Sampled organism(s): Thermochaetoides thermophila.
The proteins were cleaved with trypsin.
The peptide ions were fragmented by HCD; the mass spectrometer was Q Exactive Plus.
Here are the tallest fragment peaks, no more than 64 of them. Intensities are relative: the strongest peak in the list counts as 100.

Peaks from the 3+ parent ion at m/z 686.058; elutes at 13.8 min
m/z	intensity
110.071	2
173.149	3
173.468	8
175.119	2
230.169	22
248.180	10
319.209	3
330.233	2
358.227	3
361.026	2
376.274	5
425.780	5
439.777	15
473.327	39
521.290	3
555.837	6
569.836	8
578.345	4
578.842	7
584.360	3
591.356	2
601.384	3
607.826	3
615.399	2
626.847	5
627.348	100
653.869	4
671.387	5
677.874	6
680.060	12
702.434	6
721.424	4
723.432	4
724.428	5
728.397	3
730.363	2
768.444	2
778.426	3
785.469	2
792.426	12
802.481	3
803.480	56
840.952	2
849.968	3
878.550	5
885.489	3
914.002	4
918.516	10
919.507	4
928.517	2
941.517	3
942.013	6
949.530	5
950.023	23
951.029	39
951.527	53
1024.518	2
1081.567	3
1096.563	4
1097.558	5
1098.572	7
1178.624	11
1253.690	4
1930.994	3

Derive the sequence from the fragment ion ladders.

The precursor, m/z 686.058 with charge state 3+, has neutral mass 2055.152 Da.

Stepping through the y ions from the C-terminus, beginning from water plus a proton (19.018):
y1 376.274: +357.256 = K(+229.16)
y2 473.327: +97.053 = P
y3 601.384: +128.057 = Q
y4 702.434: +101.050 = T
y5 803.480: +101.046 = T
y6 918.516: +115.036 = maybe D
y7 1081.567: +163.051 = Y
y8 1178.624: +97.057 = P
From: last y ion; to: whole peptide (MH+); difference: 877.54 = an unread stretch

From the N-terminus, the b series, with one proton (1.007) as its origin:
b 358.227: +357.220 = a gap consistent with Q, or A + G, after taking off the terminal +229.16
b 521.290: +163.063 = Y
b 878.550: +357.260 = K(+229.16)
b 1253.690: +375.140 = an unread stretch

These singly charged ions give only part of the sequence: <357.220>YK[TMT6plex]PY<115.036>TTQPK[TMT6plex].

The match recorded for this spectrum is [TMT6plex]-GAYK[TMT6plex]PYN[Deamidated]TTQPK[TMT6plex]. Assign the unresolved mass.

[TMT6plex]-GA weighs 357.222, for the gap of 357.220.
N[Deamidated] weighs 115.027, for the gap of 115.036.
Total: 2055.161 Da calculated, 2055.152 Da from the precursor.

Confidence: high
Peak identities: intact tag = 230.169, a2 = 330.233, b2 = 358.227, y1 = 376.274, b4 2+ = 439.777, y2 = 473.327, b3 = 521.290, b6 2+ = 569.836, y3-NH3 = 584.360, y3 = 601.384, b7 2+ = 627.348, b8 2+ = 677.874, precursor-H2O 3+ = 680.060, y4 = 702.434, b9 2+ = 728.397, y9 2+ = 768.444, y5-H2O = 785.469, b10 2+ = 792.426, y5 = 803.480, b11 2+ = 840.952, y10 2+ = 849.968, b4 = 878.550, y11 2+ = 885.489, y6 = 918.516, y7 = 1081.567, y8 = 1178.624, b7 = 1253.690